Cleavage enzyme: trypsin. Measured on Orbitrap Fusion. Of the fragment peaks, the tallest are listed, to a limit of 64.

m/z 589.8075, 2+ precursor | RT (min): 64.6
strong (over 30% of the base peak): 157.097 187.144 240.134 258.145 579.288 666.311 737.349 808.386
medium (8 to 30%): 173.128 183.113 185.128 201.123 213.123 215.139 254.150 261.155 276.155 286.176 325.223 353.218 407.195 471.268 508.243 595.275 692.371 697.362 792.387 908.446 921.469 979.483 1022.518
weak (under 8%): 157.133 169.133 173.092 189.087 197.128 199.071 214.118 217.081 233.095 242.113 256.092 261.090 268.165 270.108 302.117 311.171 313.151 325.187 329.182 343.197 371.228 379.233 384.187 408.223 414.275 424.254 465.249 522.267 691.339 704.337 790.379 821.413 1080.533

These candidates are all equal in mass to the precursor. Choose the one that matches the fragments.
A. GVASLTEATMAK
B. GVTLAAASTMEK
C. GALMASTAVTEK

GVTLAAASTMEK, option B. Matched b and y ions by option: 2 for A, 12 for B and 1 for C.

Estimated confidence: 99%
Fragment assignments: 157.097: b2, 157.133: int(LA-CO), 173.128: int(VT-CO), 183.113: int(VT-H2O), 185.128: int(LA), 187.144: int(TL-CO), 189.087: int(ST), 197.128: int(TL-H2O), 201.123: int(VT), 214.118: int(AAA), 215.139: int(TL), 233.095: int(TM), 240.134: b3-H2O, 258.145: b3, 261.090: int(ME), 268.165: int(TLA-H2O), 276.155: y2, 286.176: int(TLA), 353.218: b4-H2O, 371.228: b4, 407.195: y3, 424.254: b5-H2O, 508.243: y4, 595.275: y5, 666.311: y6, 737.349: y7, 790.379: y8-H2O, 808.386: y8, 921.469: y9, 1022.518: y10